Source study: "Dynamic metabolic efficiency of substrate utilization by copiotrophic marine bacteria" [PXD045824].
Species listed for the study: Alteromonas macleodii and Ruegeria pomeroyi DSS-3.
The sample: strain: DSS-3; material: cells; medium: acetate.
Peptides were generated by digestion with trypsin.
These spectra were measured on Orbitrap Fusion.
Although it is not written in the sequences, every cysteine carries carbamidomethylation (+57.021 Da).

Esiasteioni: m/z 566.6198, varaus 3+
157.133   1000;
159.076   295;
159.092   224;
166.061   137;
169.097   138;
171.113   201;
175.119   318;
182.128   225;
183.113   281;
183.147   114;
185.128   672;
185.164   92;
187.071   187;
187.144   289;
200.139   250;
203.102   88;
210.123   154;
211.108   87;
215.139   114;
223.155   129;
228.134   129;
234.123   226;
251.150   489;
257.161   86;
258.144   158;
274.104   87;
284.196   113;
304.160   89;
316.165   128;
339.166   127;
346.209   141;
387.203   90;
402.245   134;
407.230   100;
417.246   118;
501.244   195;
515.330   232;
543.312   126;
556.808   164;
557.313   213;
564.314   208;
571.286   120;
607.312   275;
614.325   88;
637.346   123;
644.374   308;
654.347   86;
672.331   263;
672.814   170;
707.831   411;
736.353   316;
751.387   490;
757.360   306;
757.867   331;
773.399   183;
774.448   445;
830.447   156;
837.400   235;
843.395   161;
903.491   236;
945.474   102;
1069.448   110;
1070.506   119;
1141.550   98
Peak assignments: 157.133: a(2), 185.128: b(2), 257.161: y(2)-H2O, 258.144: y(2)-NH3, 274.104: internal ASD, 284.196: b(3), 346.209: y(3), 571.286: y(10)++, 707.831: y(13)++, 757.360: y(14)++, 757.867: y(14)++ 13C, 843.395: y(7), 1070.506: y(9), 1141.550: y(10)
What it could be: {"ALVASDANIAQFEAQK and a sodium ion in place of a proton (+21.982 Da), position not fixed by the fragments": "low, 40%"}